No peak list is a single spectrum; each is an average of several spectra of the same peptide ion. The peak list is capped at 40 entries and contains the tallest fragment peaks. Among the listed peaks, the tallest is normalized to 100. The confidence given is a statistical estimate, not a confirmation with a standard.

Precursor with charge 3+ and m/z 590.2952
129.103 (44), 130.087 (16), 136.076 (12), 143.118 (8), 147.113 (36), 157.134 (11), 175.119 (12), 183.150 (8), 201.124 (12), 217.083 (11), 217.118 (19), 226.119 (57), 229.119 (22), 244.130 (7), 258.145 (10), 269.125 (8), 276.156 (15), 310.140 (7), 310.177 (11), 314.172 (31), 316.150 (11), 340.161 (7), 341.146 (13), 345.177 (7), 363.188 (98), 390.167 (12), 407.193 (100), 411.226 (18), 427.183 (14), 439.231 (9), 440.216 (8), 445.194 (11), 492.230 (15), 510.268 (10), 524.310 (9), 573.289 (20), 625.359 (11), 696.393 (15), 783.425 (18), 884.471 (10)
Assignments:
147.11  y1
310.18  y2
411.23  y3
524.31  y4
625.36  y5
696.39  y6
783.43  y7
884.47  y8
129.10  y1-18
130.09  y1-17
269.13  b3-18
340.16  b4-18
341.15  b4-17
439.23  b5-18
440.22  b5-17
510.27  b6-18
136.08  immonium Y
Proposed sequence: QGTAVAANGDTSATITYK [good]
Elemental formula: C74H121N21O29
Calculated mass: 1767.8639 Da
Intensity explained: 33%
Order not fixed by the main ion series: Q1-D10

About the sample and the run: Sample source (organism): Escherichia coli. Fragmentation was carried out by HCD.